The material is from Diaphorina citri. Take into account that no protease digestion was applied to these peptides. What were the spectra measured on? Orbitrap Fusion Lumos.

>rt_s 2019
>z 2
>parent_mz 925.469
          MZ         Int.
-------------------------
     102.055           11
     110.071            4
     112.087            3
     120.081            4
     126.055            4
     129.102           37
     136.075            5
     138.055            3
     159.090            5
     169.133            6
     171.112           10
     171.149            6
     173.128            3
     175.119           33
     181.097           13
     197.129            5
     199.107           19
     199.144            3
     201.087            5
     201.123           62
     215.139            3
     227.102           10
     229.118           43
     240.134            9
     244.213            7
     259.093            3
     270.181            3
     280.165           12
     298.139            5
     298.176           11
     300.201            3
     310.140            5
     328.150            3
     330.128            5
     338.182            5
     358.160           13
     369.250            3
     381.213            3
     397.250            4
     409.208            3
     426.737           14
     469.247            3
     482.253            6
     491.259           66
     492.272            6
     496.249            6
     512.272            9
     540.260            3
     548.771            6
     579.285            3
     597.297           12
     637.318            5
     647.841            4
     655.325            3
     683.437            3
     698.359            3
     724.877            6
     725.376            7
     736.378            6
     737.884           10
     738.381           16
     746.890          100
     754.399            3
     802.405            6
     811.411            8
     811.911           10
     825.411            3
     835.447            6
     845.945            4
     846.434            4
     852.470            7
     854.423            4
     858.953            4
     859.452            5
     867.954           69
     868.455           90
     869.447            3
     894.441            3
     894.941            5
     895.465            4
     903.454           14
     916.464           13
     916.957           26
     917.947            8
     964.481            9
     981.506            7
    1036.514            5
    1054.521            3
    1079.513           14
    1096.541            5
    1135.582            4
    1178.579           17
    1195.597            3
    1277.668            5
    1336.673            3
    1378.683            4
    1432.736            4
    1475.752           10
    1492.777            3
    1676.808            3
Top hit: DLEPTVVDEVRTGTYR
Match confidence: almost certain
Molecular formula: C79H128N22O29 | Monoisotopic mass: 1848.9218 Da | Backbone bonds with an ion: 13 of 15 | Measured neutral mass: 1848.923 Da
Peak annotations: 102.055 E immonium; 112.087 R-NH3 immonium; 136.075 Y immonium; 171.112 internal PT-CO; 171.149 internal VV-CO; 175.119 y1; 181.097 internal PT-H2O; 199.107 internal PT; 199.144 internal VV; 201.123 a2; 227.102 internal EP; 229.118 b2; 280.165 internal PTV-H2O; 298.176 internal PTV; 310.140 internal EPT-H2O; 328.150 internal EPT; 338.182 y2; 358.160 b3; 482.253 y8-H2O^2+; 491.259 y8^2+; 496.249 y4; 512.272 internal PTVVD; 540.260 y9-NH3^2+; 548.771 y9^2+; 579.285 y5-H2O; 597.297 y5; 637.318 b6-H2O; 647.841 y11^2+; 655.325 b6; 698.359 y12^2+; 736.378 b7-H2O; 737.884 y13-H2O^2+; 738.381 y13-NH3^2+; 746.890 y13^2+; 754.399 b7; 802.405 y14-H2O^2+; 811.411 y14^2+; 811.911 y14^2+ isotope; 835.447 y7-NH3; 852.470 y7; 858.953 y15-H2O^2+; 859.452 y15-H2O^2+ isotope; 867.954 y15^2+; 868.455 y15^2+ isotope; 916.464 parent-H2O^2+; 916.957 parent-NH3^2+; 964.481 y8-NH3; 981.506 y8; 1079.513 b10-H2O; 1096.541 y9; 1178.579 y10-NH3; 1195.597 y10; 1336.673 b12-H2O; 1378.683 y12-NH3; 1475.752 y13-NH3; 1492.777 y13